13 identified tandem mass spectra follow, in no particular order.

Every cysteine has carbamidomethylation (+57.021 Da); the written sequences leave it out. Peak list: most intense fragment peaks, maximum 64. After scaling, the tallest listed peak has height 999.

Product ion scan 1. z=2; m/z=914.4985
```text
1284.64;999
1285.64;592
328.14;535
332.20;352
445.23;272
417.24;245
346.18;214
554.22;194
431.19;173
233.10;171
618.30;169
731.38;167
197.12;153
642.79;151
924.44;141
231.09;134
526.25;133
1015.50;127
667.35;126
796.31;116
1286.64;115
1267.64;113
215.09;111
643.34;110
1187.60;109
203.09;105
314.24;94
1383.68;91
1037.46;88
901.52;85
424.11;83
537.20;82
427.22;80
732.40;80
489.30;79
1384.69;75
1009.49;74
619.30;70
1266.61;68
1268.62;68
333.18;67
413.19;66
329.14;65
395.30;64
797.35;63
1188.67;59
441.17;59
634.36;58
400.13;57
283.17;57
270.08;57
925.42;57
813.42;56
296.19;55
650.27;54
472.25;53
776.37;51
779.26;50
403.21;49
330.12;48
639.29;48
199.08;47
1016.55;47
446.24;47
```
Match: ITMVVPGDNGIIEQLTK - near certain
Formula: C80H138N20O26S
Calculated mass: 1826.9812 Da
Precursor error: +0.7 ppm
Matched peaks: b2-H2O (197.12) | b2 (215.09) | y2-NH3 (231.09) | b3-H2O (328.14) | b3 (346.18) | a4 (417.24) | b4-H2O (427.22) | b4 (445.23) | b4 isotope (446.24) | y4-NH3 (472.25) | y4 (489.30) | b5-H2O (526.25) | y5 (618.30) | y5 isotope (619.30) | y12++ (642.79) | y6 (731.38) | y6 isotope (732.40) | b8 (813.42) | y8 (901.52) | y9 (1015.50) | y9 isotope (1016.55) | y11 (1187.60) | y11 isotope (1188.67) | y12-H2O (1266.61) | y12-NH3 (1267.64) | y12-NH3 isotope (1268.62) | y12 (1284.64) | y12 isotope (1285.64) | y13 (1383.68) | y13 isotope (1384.69)

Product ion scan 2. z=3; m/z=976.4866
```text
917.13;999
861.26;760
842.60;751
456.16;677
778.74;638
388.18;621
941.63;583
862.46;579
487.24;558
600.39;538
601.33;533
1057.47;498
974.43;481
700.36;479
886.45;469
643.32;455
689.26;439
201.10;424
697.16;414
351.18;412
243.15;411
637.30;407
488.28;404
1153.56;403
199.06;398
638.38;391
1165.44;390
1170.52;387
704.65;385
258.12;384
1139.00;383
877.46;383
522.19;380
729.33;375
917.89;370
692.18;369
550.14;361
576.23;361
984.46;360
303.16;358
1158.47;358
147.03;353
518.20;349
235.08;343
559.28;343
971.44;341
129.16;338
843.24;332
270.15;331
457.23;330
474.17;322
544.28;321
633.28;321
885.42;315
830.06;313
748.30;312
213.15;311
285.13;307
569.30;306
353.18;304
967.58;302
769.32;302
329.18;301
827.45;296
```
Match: GVISQSPDQDKYNFSSSLMQDLVLQK - very likely
Formula: C127H203N33O44S
Calculated mass: 2926.4382 Da
Precursor error: -0.1 ppm
Matched peaks: a2 or y1-H2O (129.16) | y1 (147.03) | b3 (270.15) | y3 (388.18) | y4 (487.24) | y5 (600.39) | y13++ (748.30) | y7 (843.24) | b16++ (877.46) | y8 (974.43)

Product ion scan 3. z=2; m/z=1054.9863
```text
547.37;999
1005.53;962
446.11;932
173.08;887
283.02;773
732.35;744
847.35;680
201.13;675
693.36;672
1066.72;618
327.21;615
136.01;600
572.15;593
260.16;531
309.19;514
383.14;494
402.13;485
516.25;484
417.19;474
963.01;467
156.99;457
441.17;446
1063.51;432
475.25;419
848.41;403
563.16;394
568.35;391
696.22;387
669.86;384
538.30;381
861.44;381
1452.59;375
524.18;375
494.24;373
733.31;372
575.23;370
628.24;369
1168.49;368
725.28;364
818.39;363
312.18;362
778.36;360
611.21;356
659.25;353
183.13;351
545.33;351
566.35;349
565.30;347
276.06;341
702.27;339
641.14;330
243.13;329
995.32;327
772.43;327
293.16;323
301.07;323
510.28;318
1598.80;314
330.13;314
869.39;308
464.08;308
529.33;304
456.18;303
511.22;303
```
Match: TVFYEESGWYDGQTWLK - very likely
Formula: C100H133N21O30
Calculated mass: 2107.9527 Da
Precursor error: +2.5 ppm
Matched peaks: imm(Y) (136.01) | a2 (173.08) | b2 (201.13) | y2 (260.16) | b3-H2O (330.13) | y3 (446.11) | y4 (547.37) | y6 (732.35) | y6 isotope (733.31) | y7 (847.35) | y7 isotope (848.41) | y13 (1598.80)

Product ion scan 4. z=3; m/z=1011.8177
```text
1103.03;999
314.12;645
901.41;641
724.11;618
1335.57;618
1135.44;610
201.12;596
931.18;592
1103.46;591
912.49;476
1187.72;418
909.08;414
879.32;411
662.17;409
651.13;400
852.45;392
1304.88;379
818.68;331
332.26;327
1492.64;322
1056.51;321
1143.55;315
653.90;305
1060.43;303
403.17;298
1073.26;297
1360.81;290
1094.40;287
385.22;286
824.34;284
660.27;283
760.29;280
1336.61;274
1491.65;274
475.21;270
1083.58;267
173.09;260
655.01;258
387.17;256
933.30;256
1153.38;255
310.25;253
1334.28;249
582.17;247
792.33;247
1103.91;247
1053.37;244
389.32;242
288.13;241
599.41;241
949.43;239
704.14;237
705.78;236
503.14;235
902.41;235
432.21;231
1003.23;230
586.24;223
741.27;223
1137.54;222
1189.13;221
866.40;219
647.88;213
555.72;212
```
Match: TVILADTDPQCNLTGVSLGEGTEDDEKR - very likely
Formula: C124H205N35O51S
Calculated mass: 3032.4244 Da
Precursor error: +2.3 ppm
Matched peaks: a2 (173.09) | b2 (201.12) | b3 (314.12) | y3 (432.21) | y8++ (475.21) | y5 (662.17) | y8 (949.43) | y9-H2O (1060.43) | y20++ (1103.03) | y10 (1135.44) | y12 (1335.57) | y12 isotope (1336.61) | y25++ (1360.81) | y14 (1491.65)

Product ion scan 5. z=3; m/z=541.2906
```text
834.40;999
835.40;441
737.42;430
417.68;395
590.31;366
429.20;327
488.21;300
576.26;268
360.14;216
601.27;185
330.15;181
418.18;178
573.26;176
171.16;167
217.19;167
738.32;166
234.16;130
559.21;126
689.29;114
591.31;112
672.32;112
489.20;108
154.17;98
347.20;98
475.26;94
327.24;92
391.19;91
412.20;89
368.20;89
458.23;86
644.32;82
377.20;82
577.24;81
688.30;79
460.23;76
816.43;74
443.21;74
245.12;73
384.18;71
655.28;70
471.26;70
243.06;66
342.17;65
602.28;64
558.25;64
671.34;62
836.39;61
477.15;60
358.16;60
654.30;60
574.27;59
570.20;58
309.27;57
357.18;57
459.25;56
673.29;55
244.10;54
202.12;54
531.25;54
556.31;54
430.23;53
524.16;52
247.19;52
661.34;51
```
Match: SNQVFLVPFDQLSK - near certain
Formula: C75H116N18O22
Calculated mass: 1620.8512 Da
Precursor error: -0.7 ppm
Matched peaks: b2 (202.12) | y2-NH3 (217.19) | y2 (234.16) | b3 (330.15) | y3 (347.20) | b4-NH3 (412.20) | y7++ (417.68) | b4 (429.20) | b4 isotope (430.23) | b8++ (443.21) | y4-NH3 or y8-H2O++ (458.23) | y4 (475.26) | b5-H2O (558.25) | b5-NH3 (559.21) | y5-NH3 (573.26) | b5 (576.26) | b5 isotope (577.24) | y5 (590.31) | y5 isotope (591.31) | a6 (661.34) | b6-H2O (671.34) | b6-NH3 (672.32) | b6-NH3 isotope (673.29) | b6 (689.29) | y6 (737.42) | y7-H2O (816.43) | y7 (834.40) | y7 isotope (835.40)

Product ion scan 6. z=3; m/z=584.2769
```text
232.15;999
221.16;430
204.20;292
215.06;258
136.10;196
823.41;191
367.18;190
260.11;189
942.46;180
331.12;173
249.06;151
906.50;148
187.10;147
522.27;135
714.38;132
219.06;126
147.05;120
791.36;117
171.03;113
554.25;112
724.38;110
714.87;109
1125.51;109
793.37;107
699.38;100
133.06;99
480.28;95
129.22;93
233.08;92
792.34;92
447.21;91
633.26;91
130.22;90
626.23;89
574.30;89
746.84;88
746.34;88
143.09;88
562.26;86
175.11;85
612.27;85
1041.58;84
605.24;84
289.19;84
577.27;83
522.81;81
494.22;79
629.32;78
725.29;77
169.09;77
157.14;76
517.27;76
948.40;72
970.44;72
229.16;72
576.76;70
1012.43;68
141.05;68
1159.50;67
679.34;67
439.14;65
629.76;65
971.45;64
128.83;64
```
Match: CVAVVDHM(+15.99)VDELYGK - near certain
Formula: C75H119N19O25S2
Calculated mass: 1749.8066 Da
Precursor error: +1.3 ppm
Matched peaks: a1 (133.06) | imm(Y) (136.10) | y1 (147.05) | y2-NH3 (187.10) | y2 (204.20) | a2 (232.15) | b2 (260.11) | b3 (331.12) | y3 (367.18) | y4 (480.28) | y9++ (554.25) | y10++ (612.27) | b6-H2O (626.23) | y6 (724.38) | y13++ (746.84) | y7 (823.41) | y8 (970.44)

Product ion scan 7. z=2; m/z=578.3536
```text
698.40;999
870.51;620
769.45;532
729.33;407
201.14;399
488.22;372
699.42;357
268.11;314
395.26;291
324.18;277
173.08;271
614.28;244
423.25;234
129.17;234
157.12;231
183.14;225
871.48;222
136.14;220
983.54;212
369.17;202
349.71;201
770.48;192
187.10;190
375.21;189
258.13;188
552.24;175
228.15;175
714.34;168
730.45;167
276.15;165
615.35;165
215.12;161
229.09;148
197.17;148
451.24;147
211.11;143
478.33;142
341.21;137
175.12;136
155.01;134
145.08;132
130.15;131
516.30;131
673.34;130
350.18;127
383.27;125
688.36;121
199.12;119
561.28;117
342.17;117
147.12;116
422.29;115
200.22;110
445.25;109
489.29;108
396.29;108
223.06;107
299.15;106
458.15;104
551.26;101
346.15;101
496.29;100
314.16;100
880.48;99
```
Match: ATLTAPILVEK - near certain
Formula: C53H94N12O16
Calculated mass: 1154.6911 Da
Precursor error: +1.4 ppm
Matched peaks: a2 (145.08) | y1 (147.12) | b2-H2O (155.01) | b2 (173.08) | a3 or y2-H2O (258.13) | b3-H2O (268.11) | y2 (276.15) | y6++ (349.71) | b4-H2O (369.17) | y3 (375.21) | b5 (458.15) | y4 (488.22) | y4 isotope (489.29) | y6 (698.40) | y6 isotope (699.42) | y7 (769.45) | y7 isotope (770.48) | y8 (870.51) | y8 isotope (871.48) | b9 (880.48) | y9 (983.54)

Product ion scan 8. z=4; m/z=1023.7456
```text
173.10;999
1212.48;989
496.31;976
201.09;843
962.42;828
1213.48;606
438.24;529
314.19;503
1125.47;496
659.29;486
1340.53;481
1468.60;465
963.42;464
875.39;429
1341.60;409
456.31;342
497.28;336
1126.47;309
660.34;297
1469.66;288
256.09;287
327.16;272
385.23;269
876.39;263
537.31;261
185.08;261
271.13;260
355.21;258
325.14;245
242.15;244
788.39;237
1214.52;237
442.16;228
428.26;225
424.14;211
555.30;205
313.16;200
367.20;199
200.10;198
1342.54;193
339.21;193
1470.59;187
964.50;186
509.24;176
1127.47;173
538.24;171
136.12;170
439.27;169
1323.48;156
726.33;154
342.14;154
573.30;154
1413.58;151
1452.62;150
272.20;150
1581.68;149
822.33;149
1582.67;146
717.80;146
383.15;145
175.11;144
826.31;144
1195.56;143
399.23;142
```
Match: TVLAAVAQAAGQSVHLEIYEDQSEIQQSYSSEYPSHR - near certain
Formula: C177H271N49O63
Calculated mass: 4090.9508 Da
Precursor error: +0.6 ppm
Matched peaks: imm(Y) (136.12) | a2 (173.10) | y1 (175.11) | y3++ (200.10) | b2 (201.09) | b3 (314.19) | b4-H2O (367.20) | b4 (385.23) | y3 (399.23) | a5 (428.26) | b5-H2O or y7++ (438.24) | b5 (456.31) | y4 (496.31) | y4 isotope (497.28) | b6-H2O (537.31) | b6 (555.30) | y5 (659.29) | y6 (788.39) | y7 (875.39) | y7 isotope (876.39) | y8 (962.42) | y8 isotope (963.42) | y9 (1125.47) | y9 isotope (1126.47) | y10-NH3 (1195.56) | y10 (1212.48) | y10 isotope (1213.48) | y11-NH3 (1323.48) | y11 (1340.53) | y11 isotope (1341.60) | y23++ (1413.58) | y12 (1468.60) | y12 isotope (1469.66) | y13 (1581.68) | y13 isotope (1582.67)

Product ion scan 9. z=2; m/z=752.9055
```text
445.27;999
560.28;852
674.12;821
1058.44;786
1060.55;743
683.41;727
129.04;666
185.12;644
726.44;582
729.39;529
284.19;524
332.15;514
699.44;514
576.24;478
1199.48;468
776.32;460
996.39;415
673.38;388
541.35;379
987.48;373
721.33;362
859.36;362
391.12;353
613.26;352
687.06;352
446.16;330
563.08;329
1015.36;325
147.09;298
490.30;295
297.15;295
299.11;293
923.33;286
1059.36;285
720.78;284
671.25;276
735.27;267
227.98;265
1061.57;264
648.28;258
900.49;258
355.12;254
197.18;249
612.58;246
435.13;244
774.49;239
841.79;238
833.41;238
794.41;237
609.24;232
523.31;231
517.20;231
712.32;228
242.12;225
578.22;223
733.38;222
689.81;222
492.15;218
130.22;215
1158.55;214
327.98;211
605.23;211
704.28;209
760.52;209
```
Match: KLTM(+15.99)DQVIDIGQK - near certain
Formula: C64H113N17O22S
Calculated mass: 1503.7967 Da
Precursor error: -0.2 ppm
Matched peaks: y1 (147.09) | b2 (242.12) | y3 (332.15) | y4 (445.27) | y4 isotope (446.16) | b4 (490.30) | y5 (560.28) | b5 (605.23) | y6 (673.38) | b6 (733.38) | y8 (900.49) | y9 (1015.36) | b9 (1060.55) | b9 isotope (1061.57)

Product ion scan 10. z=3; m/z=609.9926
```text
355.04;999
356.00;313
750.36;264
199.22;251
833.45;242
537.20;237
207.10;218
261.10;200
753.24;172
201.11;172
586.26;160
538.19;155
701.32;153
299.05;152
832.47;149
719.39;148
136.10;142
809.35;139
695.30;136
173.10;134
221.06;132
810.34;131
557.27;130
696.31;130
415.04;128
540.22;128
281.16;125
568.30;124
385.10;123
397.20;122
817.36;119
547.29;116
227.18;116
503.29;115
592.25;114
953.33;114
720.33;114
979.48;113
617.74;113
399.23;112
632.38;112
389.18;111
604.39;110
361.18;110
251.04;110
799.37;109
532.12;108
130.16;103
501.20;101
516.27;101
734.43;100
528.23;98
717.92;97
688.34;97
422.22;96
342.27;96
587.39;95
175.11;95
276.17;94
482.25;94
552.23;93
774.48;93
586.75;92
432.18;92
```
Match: KFLGGESLFVNVFENK - near certain
Formula: C86H130N20O24
Calculated mass: 1826.9567 Da
Precursor error: -0.4 ppm
Matched peaks: y2 (261.10) | b2 (276.17) | b3 (389.18) | b5 (503.29) | y4 (537.20) | b6 (632.38) | b7-H2O (701.32) | b7 (719.39) | y6 (750.36) | b8 (832.47) | b9 (979.48)

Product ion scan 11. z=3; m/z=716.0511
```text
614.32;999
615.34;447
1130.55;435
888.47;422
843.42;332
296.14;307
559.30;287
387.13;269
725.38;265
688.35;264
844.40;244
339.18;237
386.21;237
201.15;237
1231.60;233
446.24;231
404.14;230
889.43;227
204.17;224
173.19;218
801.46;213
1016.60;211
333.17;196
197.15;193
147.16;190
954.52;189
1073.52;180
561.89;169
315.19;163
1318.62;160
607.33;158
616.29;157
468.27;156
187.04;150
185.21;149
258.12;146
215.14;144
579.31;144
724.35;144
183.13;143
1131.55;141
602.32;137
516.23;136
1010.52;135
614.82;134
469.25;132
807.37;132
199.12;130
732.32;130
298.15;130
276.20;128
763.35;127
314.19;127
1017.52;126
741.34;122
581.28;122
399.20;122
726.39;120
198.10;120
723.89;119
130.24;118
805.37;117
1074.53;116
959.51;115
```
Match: ITVIATGFSGEVQTQPIQEK - very likely
Formula: C95H156N24O32
Calculated mass: 2145.1317 Da
Precursor error: -0.1 ppm
Matched peaks: y1 (147.16) | a2 (187.04) | b2-H2O (197.15) | b2 (215.14) | y2-H2O (258.12) | y2 (276.20) | b3-H2O (296.14) | b3 (314.19) | y3-H2O (386.21) | y3-NH3 (387.13) | y3 (404.14) | b12-H2O++ (579.31) | b6-H2O (581.28) | y5 (614.32) | y6-H2O (724.35) | y6-NH3 (725.38) | y6-NH3 isotope (726.39) | y7 (843.42) | y8-NH3 (954.52)

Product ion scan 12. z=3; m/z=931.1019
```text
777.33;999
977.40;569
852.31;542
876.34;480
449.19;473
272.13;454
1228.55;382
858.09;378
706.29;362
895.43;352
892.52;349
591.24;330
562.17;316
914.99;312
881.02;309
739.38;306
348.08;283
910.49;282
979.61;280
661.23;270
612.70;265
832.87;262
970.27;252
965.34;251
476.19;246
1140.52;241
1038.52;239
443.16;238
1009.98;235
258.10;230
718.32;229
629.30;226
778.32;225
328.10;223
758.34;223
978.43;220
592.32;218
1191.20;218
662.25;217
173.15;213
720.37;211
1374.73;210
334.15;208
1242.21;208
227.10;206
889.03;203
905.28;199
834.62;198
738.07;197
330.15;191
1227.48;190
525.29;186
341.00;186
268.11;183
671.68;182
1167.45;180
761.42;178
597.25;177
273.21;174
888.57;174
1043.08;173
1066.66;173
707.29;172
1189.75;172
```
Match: VTFTPETDFAGPSTISYTVADDSNQK - very likely
Formula: C122H183N29O46
Calculated mass: 2790.2872 Da
Precursor error: -1.2 ppm
Matched peaks: a2 (173.15) | y2-NH3 (258.10) | b3-H2O (330.15) | b3 (348.08) | b4 (449.19) | y4 (476.19) | y5 (591.24) | y6 (706.29) | y6 isotope (707.29) | b7-H2O (758.34) | y7 (777.33) | y7 isotope (778.32) | y16-H2O++ (832.87) | y8 (876.34) | y9 (977.40) | y9 isotope (978.43) | b9 (1038.52) | y10 (1140.52) | y11 (1227.48)

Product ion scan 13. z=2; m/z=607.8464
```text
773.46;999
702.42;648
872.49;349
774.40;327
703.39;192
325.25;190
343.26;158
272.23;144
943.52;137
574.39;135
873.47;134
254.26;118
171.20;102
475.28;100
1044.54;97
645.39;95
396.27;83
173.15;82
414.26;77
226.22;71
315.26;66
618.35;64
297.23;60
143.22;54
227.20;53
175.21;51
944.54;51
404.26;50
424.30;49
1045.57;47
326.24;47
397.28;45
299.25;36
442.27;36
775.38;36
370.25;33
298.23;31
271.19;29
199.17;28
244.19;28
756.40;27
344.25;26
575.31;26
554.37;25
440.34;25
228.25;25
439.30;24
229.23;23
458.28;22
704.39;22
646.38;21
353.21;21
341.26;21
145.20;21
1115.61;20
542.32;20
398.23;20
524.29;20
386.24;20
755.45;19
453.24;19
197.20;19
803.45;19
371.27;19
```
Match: VATAVAGAVASAAR - near certain
Formula: C51H91N17O17
Calculated mass: 1213.6779 Da
Precursor error: +0.3 ppm
Matched peaks: a2 (143.22) | b2 (171.20) | y1 (175.21) | a3 (244.19) | b3-H2O (254.26) | b3 (272.23) | y3-H2O (299.25) | a4 (315.26) | b4-H2O (325.25) | b4 (343.26) | y4-H2O (386.24) | y4 (404.26) | a5 (414.26) | b5-H2O (424.30) | b5 (442.27) | y5-NH3 (458.28) | y5 (475.28) | a7 (542.32) | y6 (574.39) | y6 isotope (575.31) | y7 (645.39) | y7 isotope (646.38) | y8 (702.42) | y8 isotope (703.39) | y9-H2O (755.45) | y9-NH3 (756.40) | y9 (773.46) | y9 isotope (774.40) | y10 (872.49) | y10 isotope (873.47) | y11 (943.52) | y11 isotope (944.54) | y12 (1044.54) | y12 isotope (1045.57) | y13 (1115.61)

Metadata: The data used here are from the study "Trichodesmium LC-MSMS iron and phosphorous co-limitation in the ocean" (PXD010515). Origin (species): Trichodesmium erythraeum IMS101. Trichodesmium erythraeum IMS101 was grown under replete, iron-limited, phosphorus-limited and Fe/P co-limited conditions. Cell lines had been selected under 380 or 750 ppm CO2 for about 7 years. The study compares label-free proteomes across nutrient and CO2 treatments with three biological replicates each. Sample conditions: strain: IMS101. The digesting enzyme was trypsin. MS instrument: Orbitrap Fusion. Expect fragment mass errors of up to 0.5 m/z.